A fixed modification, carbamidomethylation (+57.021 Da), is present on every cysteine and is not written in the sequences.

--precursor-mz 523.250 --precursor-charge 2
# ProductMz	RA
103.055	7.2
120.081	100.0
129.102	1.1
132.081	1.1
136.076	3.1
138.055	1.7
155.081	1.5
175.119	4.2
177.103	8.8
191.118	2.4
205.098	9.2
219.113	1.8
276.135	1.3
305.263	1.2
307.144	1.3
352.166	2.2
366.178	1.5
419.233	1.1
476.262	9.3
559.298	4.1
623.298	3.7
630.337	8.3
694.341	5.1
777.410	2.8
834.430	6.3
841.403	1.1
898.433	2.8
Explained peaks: 120.081 Imm-F, 476.262 y4, 205.098 b2, 177.103 a2, 630.337 y6-CH4SO, 834.430 y8-CH4SO, 694.341 y6, 175.119 y1, 559.298 y5-CH4SO, 623.298 y5, 777.410 y7-CH4SO, 898.433 y8, 191.118 internal FA-CO, 352.166 b3, 219.113 internal FA, 155.081 internal GP, 276.135 internal GFA, 841.403 y7
Possible peptides:
* FGFAM[+15.9949]GPFR (99%)
Modifications: oxidation on M5
Molecular formula: C50H68N12O11S
Calculated mass: 1044.4851 Da
Cleavages seen: 6 of 8
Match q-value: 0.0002
Source protein: 3-hydroxyacyl-CoA dehydrogenase (H16_A1526, Q0KBG3)
Location: 509-517
Order not fixed by the main ion series: G6-F8

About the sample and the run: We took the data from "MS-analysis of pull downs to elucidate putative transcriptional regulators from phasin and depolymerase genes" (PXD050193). Species sampled: Cupriavidus necator H16. Recorded for this sample: strain: Re2058/pCB113 (derived from H16); material: promoter pull-down eluate from crude protein extract; medium: mineral salts medium with canola oil and urea; treatment: promoter DNA pull-down. Proteolysis was carried out with trypsin. MS/MS acquired on Q Exactive HF. Where isotope peaks gave a fragment's charge, it was converted to its singly charged m/z.